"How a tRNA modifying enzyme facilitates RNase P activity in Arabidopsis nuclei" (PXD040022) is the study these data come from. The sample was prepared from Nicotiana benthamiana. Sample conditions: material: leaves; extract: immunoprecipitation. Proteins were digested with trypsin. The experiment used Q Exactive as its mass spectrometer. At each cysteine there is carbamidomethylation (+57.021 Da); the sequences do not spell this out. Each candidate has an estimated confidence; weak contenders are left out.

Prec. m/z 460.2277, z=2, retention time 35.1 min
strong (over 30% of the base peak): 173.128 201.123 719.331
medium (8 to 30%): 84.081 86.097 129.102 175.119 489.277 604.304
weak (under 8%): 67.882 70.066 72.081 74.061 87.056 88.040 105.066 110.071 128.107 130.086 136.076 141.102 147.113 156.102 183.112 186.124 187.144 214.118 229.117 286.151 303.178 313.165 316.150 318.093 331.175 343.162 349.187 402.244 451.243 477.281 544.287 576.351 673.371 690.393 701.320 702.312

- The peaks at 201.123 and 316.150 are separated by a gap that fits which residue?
  It works out to 115.027, which fits aspartate (D) (residue mass 115.027).

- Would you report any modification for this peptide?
  No, none to report.

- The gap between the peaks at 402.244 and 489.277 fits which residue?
  The difference is 87.033, which corresponds to serine (S), residue mass 87.032.

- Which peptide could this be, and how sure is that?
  {"SIDDSVQR": 0.99}

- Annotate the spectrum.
  173.128: a2 | 719.331: y6 | 201.123: b2 | 86.097: immonium L/I | 489.277: y4 | 604.304: y5 | 175.119: y1 | 229.117: int ID | 88.040: immonium D | 286.151: y2-17 | 303.178: y2 | 72.081: immonium V | 402.244: y3 | 701.320: y6-18 | 316.150: b3 | 183.112: b2-18 | 702.312: y6-17 | 318.093: int DDS

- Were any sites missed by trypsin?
  None present.

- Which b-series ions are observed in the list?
  b2 and b3.